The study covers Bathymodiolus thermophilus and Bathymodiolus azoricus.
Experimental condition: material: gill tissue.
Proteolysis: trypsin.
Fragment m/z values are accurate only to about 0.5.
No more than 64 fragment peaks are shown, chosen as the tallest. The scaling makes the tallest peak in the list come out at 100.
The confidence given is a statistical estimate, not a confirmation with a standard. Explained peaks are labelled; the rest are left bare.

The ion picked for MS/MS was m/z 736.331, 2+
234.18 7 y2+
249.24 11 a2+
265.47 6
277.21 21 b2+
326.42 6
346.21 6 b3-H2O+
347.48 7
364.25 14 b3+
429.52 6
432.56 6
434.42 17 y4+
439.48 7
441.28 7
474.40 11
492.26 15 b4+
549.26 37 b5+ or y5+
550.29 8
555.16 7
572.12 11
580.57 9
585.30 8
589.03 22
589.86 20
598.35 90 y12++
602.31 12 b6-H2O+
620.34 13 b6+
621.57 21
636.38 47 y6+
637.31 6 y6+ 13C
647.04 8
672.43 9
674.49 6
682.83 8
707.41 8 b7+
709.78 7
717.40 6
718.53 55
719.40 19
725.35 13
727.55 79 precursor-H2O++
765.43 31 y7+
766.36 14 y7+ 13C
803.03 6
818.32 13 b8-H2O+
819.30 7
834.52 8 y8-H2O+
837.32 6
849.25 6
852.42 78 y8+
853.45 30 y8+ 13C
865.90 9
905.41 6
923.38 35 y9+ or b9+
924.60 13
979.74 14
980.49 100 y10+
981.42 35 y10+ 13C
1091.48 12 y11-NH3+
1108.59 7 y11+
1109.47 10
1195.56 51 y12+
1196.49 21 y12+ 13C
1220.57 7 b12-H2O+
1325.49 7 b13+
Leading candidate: FESQGASESN[Deamidated]SLSK [fairly high]
Molecular formula: C60H94N16O27
Share of listed intensity explained: 69%
Bonds covered: 9 of 13
Observed mass: 1470.647 Da